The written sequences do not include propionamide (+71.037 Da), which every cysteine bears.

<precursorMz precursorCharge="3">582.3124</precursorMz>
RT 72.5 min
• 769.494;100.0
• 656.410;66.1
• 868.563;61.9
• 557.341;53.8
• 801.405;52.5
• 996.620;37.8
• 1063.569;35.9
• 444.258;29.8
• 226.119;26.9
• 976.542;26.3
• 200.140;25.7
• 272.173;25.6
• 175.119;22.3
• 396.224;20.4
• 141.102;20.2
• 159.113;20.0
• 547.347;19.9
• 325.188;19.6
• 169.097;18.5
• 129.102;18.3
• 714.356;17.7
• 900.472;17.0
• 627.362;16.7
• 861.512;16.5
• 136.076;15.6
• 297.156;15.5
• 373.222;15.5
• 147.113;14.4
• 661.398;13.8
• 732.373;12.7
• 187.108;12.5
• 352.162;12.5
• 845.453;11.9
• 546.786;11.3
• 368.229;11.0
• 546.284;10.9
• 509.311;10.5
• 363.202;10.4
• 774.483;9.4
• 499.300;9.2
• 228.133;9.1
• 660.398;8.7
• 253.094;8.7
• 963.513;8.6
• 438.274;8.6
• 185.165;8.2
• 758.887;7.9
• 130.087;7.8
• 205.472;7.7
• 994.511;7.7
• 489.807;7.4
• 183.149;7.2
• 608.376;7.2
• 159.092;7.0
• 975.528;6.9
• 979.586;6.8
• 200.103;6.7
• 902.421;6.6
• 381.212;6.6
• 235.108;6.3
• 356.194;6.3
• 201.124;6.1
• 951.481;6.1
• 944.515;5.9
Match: DHVPPVSLVCQNIPR, probability 0.99
PTMs: only the fixed ones
Formula: C76H125N23O22S
Theoretical neutral mass: 1743.9090 Da
Cleavages seen: 9 of 14
Protein match: Large subunit GTPase 1 homolog (LSG1, Q9H089)
Location: 466-480
Protein's organism: Homo sapiens
Measured neutral mass: 1743.915 Da
Peak identities: 801.405: y6, 272.173: y2, 175.119: y1, 714.356: b7-H2O, 900.472: y7, 627.362: y5, 732.373: b7, 352.162: b3, 845.453: b8, 368.229: y3-NH3, 499.300: y4, 253.094: b2, 944.515: b9

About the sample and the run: This one is from Homo sapiens. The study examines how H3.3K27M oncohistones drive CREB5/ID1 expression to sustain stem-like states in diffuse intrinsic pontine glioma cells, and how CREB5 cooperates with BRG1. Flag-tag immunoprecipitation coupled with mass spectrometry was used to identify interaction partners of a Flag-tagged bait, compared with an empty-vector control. Sample details: material: anti-Flag immunoprecipitate from whole-cell lysate; extract: Flag affinity pull-down, SDS-PAGE gel bands. The proteins were cleaved with trypsin. The instrument in this experiment was Q Exactive HF; ions were fragmented by HCD.